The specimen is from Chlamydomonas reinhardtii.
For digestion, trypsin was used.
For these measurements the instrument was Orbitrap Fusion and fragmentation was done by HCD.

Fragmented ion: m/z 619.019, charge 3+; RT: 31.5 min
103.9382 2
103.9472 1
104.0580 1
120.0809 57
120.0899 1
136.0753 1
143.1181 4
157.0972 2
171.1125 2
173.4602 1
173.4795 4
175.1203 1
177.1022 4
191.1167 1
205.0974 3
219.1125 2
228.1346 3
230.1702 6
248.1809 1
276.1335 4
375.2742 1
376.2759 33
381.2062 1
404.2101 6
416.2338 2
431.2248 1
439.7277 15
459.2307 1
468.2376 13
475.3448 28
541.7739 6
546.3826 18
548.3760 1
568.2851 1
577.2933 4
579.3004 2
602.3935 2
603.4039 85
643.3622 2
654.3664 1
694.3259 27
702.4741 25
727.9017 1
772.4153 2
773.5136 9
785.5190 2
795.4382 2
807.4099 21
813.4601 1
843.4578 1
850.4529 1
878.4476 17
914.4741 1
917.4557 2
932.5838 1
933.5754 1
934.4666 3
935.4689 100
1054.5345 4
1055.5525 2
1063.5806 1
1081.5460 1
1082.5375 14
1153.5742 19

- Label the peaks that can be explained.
  376.28 -> y1; 475.34 -> y2; 546.38 -> y3; 603.40 -> y4; 702.47 -> y5; 773.51 -> y6; 416.23 -> b2; 579.30 -> b3; 694.33 -> b4; 807.41 -> b5; 878.45 -> b6; 935.47 -> b7; 1082.54 -> b8; 1153.57 -> b9; 917.46 -> b7-H2O; 850.45 -> a6; 143.12 -> AV-CO internal; 157.10 -> VG internal; 171.11 -> AV internal; 177.10 -> GF-CO internal; 191.12 -> FA-CO internal; 205.10 -> GF internal; 219.11 -> FA internal; 228.13 -> AVG internal; 276.13 -> AGF internal; 120.08 -> immonium F; 136.08 -> immonium Y; 230.17 -> tag ion

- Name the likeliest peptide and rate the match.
  1. (+229.16)-GEYDLAGFAVGAVK(+229.16) 0.99

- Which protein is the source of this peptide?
  Phosphoribosylformylglycinamidine cyclo-ligase (CHLRE_07g318750v5, A8I6R4), residues 185 to 198.

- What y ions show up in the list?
  y1, y2, y3, y4, y5 and y6.

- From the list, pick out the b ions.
  b2, b3, b4, b5, b6, b7, b8 and b9.